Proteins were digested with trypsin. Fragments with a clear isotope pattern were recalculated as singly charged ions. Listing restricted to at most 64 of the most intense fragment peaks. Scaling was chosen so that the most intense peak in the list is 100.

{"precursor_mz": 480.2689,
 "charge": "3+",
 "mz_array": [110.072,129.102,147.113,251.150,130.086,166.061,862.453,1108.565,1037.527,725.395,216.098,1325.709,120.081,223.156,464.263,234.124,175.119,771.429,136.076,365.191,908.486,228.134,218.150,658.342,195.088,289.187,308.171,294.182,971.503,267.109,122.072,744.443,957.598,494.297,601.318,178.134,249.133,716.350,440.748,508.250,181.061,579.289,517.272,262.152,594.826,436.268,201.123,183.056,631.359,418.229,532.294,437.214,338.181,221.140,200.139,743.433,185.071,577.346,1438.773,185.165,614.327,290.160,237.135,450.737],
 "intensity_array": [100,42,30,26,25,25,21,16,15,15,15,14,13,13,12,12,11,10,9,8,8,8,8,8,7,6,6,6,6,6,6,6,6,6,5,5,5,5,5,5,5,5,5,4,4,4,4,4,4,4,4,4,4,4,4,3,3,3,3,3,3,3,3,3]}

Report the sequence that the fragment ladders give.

The precursor at m/z 480.2689 with charge 3+ has a neutral mass of 1437.785 Da.

The y-ion series, read from the C-terminus, with a start of 19.018 (water plus a proton):
y1 147.113: +128.095 = K
y2 218.150: +71.037 = A
y3 289.187: +71.037 = A
y4 418.229: +129.042 = E
y? 725.395: +307.166 = a gap (residues unknown)
y? 862.453: +137.058 = H
y? 1325.709: +463.256 = a gap (residues unknown)
The last y ion falls 113.08 short of MH+, which corresponds to L/I

With a proton (1.007) as the starting point, the b ladder from the N-terminus reads:
b2 251.150: +250.143 = a gap consistent with H + L/I
b3 308.171: +57.021 = G
b4 365.191: +57.020 = G
b6 577.346: +212.155 = a gap consistent with L/I + V
b8 771.429: +194.083 = a gap consistent with G + H

The complement of y 1325.709 lies 137.06 from b 251.150: H
The complement of y 725.395 lies 57.02 from b 771.429: G
The complement of y 418.229 lies 250.14 from b 771.429: a gap consistent with H + L/I

These steps get as far as LHGG{212.155}HG{250.14}EAAK, leaving the gaps open. Any L could be I.

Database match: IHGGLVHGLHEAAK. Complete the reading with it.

212.155 = LV (calculated 212.152)
250.14 = LH (calculated 250.143)
Its calculated mass is 1437.784 Da, and the precursor gives 1437.785.

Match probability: 98%
Explained peaks: imm. H (110.072); y1-H2O (129.102); y1 (147.113); b2 (251.150); y1-NH3 (130.086); y8 (862.453); y7 (725.395); y13 (1325.709); a2 (223.156); b8 (771.429); b4 (365.191); GGL internal (228.134); y2 (218.150); HG internal (195.088); y3 (289.187); b3 (308.171); HE internal (267.109); y12++ (594.826); y2-NH3 (201.123); y4 (418.229); GLHE internal (437.214); y2-H2O (200.139); a8 (743.433); b6 (577.346); b3-H2O (290.160); VH internal (237.135)